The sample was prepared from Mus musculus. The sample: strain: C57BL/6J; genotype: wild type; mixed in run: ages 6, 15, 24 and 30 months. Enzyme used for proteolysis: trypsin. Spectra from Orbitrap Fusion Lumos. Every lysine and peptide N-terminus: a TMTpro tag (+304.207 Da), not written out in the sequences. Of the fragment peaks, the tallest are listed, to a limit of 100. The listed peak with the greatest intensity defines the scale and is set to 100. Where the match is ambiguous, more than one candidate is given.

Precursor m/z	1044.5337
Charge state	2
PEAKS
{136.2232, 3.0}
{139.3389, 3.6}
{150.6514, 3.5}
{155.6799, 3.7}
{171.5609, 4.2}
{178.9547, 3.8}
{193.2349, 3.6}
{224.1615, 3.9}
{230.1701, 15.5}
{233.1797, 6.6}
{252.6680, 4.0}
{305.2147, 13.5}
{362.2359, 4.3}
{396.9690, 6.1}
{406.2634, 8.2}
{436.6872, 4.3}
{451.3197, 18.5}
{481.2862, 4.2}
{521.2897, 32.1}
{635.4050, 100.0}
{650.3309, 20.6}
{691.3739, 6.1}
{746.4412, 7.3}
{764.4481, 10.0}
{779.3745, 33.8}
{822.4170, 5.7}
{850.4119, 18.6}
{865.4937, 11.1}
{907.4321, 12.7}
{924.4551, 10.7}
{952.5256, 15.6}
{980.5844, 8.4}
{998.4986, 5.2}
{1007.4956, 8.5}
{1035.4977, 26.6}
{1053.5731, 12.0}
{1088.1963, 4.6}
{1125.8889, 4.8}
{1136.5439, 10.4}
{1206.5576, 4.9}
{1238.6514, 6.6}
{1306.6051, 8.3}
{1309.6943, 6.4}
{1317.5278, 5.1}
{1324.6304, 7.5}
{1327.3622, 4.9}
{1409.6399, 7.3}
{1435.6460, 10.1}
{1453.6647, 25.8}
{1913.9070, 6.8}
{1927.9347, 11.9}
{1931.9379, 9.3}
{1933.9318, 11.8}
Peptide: TDEEAGQTSTEPSK, probability 99%
Backbone bonds with an ion: 12 of 13
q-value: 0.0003
Protein's organism: Mus musculus
Order not fixed by the main ion series: P12-S13
What each peak is:
305.2147  tag ion
406.2634  b1
451.3197  y1
521.2897  b2
635.4050  y3
650.3309  b3
746.4412  y4-H2O
764.4481  y4
779.3745  b4
822.4170  a5
850.4119  b5
865.4937  y5
907.4321  b6
952.5256  y6
1007.4956  a7
1035.4977  b7
1053.5731  y7
1136.5439  b8
1206.5576  b9-NH3
1238.6514  y9
1306.6051  b10-H2O
1309.6943  y10
1324.6304  b10
1435.6460  b11-H2O
1453.6647  b11